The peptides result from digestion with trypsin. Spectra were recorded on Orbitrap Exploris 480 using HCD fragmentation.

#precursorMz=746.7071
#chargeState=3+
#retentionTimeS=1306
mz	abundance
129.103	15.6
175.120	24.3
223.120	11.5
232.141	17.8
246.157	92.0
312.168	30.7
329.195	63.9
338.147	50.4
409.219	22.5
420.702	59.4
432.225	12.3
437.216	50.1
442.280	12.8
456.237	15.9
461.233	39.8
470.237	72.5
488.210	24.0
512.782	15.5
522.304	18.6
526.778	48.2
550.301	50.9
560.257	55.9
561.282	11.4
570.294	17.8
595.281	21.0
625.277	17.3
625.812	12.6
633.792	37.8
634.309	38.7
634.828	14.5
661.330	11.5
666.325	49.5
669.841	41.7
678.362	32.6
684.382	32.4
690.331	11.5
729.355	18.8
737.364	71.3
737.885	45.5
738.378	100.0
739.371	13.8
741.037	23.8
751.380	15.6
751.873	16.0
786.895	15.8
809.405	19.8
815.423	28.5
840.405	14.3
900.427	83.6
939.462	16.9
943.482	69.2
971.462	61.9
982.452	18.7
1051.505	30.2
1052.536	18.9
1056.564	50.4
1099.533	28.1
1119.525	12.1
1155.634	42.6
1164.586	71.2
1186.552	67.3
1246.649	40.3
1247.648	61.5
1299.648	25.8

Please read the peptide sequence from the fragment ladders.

The precursor ion (m/z 746.7071, charge 3+) has a neutral mass of 2237.099 Da.

Start at 19.018 (water plus a proton) and follow the y series from the C-terminus:
y1 175.120: +156.102 = R
y2 232.141: +57.021 = G
y4 432.225: +200.084 = perhaps A + E (order unknown)
y5 595.281: +163.056 = Y
y6 666.325: +71.044 = A
y7 737.364: +71.039 = A
y8 900.427: +163.063 = Y
y9 971.462: +71.035 = A
y10 1099.533: +128.071 = Q
y11 1186.552: +87.019 = S
y12 1299.648: +113.096 = L/I
What remains between the final y ion and the whole peptide (MH+)? 938.46 = residues not identified by this step

b ions read from the N-terminal end; the starting point is a proton (1.007):
b 488.210: +487.203 = residues not identified by this step
b 625.277: +137.067 = H
b 840.405: +215.128 = perhaps K + S (order unknown)
b 939.462: +99.057 = V
b 1052.536: +113.074 = L/I

Putting the steps together: [487.203]H[215.128]VLSQAYAAY[200.084]GR. This is not a full sequence. I and L are not distinguished.

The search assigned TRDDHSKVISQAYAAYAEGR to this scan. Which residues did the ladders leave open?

TRDD weighs 487.203, for the gap of 487.203.
SK weighs 215.127, for the gap of 215.128.
AE weighs 200.080, for the gap of 200.084.
The peptide's calculated mass is 2237.083 Da.

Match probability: 0.99
What each peak is: 175.120 [y1] | 232.141 [y2] | 432.225 [y4] | 595.281 [y5] | 666.325 [y6] | 737.364 [y7] | 900.427 [y8] | 971.462 [y9] | 1099.533 [y10] | 1186.552 [y11] | 1299.648 [y12] | 488.210 [b4] | 625.277 [b5] | 840.405 [b7] | 420.702 [b7^2] | 939.462 [b8] | 470.237 [b8^2] | 1052.536 [b9] | 526.778 [b9^2] | 570.294 [b10^2] | 669.841 [b12^2] | 751.380 [b13^2] | 786.895 [b14^2] | 982.452 [y18-NH3^2] | 461.233 [b8-H2O^2] | 561.282 [b10-H2O^2] | 625.812 [b11-NH3^2] | 661.330 [b12-NH3^2] | 741.037 [p-NH3^3]